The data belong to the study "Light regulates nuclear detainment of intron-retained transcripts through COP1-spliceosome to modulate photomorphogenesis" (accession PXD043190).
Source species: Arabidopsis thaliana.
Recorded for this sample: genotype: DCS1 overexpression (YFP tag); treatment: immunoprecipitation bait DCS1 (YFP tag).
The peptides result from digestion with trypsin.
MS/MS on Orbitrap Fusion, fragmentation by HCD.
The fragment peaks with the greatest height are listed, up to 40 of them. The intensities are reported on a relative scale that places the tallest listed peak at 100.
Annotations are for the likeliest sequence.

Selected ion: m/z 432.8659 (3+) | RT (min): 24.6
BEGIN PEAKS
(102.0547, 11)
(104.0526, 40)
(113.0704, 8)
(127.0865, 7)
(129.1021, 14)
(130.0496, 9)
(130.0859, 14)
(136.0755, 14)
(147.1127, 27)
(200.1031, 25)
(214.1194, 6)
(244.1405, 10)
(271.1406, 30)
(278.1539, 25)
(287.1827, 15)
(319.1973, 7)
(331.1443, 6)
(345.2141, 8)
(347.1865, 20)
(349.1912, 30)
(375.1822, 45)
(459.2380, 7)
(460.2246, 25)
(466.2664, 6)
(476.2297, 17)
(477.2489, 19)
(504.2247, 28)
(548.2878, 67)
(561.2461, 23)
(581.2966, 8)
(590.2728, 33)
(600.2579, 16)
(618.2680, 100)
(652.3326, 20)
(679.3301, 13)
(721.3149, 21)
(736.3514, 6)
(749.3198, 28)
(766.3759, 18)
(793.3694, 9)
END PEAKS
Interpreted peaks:
147.11: y1 +K
278.15: y2 +M
349.19: y3 +A
477.25: y4 +Q
548.29: y5 +A
679.33: y6 +M
736.35: y7 +G
793.37: y8 +G
244.14: b2 +RS
375.18: b3 +M
504.22: b4 +E
561.25: b5 +G
618.27: b6 +G
129.10: y1-H2O
130.09: y1-NH3
459.24: y4-H2O
460.22: y4-NH3
600.26: b6-H2O
347.19: a3
476.23: a4
590.27: a6
200.10: AQ internal
271.14: AQA internal
331.14: MAQ internal
102.05: immonium E
104.05: immonium M
Top candidate: RSMEGGMAQAMK (confidence 0.99)
Modifications: none | Calculated mass: 1295.5784 Da | Error: -2.0 ppm | Intensity explained: 79% | Bond coverage: 10 of 11 | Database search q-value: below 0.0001 | Measured neutral mass: 1295.576 Da | Stretches of unproven order: R1-S2